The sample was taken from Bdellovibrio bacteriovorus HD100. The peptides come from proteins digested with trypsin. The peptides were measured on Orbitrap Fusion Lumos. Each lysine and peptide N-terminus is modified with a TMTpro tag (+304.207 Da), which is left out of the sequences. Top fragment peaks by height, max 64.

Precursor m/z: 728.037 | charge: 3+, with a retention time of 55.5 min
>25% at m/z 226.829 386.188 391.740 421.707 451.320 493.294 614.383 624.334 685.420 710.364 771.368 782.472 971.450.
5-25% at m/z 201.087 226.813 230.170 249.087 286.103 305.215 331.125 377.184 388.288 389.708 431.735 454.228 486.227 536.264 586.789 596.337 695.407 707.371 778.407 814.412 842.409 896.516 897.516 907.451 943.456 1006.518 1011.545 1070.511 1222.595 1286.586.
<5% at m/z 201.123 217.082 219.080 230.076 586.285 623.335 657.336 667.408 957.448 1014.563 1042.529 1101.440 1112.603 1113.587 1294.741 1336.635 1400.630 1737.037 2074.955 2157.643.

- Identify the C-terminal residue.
  K, lysine.

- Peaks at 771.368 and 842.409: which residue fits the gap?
  Taking the difference yields 71.041, in agreement with alanine (A), residue mass 71.037.

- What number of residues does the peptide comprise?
  Length: 14 residues.

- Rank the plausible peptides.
  STMM(+15.99)AEVTDNPAYK
Probability: 0.99

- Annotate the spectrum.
  451.320 -> y1+ +K; 614.383 -> y2+ +Y; 685.420 -> y3+ +A; 782.472 -> y4+ +P; 391.740 -> y4++; 896.516 -> y5+ +N; 1011.545 -> y6+ +D; 493.294 -> b2+ +ST; 624.334 -> b3+ +M; 771.368 -> b4+ +M(+15.99); 842.409 -> b5+ +A; 971.450 -> b6+ +E; 1070.511 -> b7+ +V; 1286.586 -> b9+ +TD; 1400.630 -> b10+ +N; 667.408 -> y3-H2O+; 707.371 -> b4-CH4SO+; 778.407 -> b5-CH4SO+; 907.451 -> b6-CH4SO+; 1006.518 -> b7-CH4SO+; 1222.595 -> b9-CH4SO+; 1336.635 -> b10-CH4SO+; 596.337 -> a3+; 814.412 -> a5+; 943.456 -> a6+; 1042.529 -> a7+; 201.087 -> int AE; 201.123 -> int VT; 217.082 -> int TD; 219.080 -> int M(+15.99)A; 230.076 -> int DN; 331.125 -> int TDN; 305.215 -> intact tag

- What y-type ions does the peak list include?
  y1, y2, y3, y4, y5 and y6.

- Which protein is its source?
  Acetylornithine/succinyldiaminopimelate aminotransferase (argD, Q6MRF9), residues 186 to 199.

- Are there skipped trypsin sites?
  Count: 0.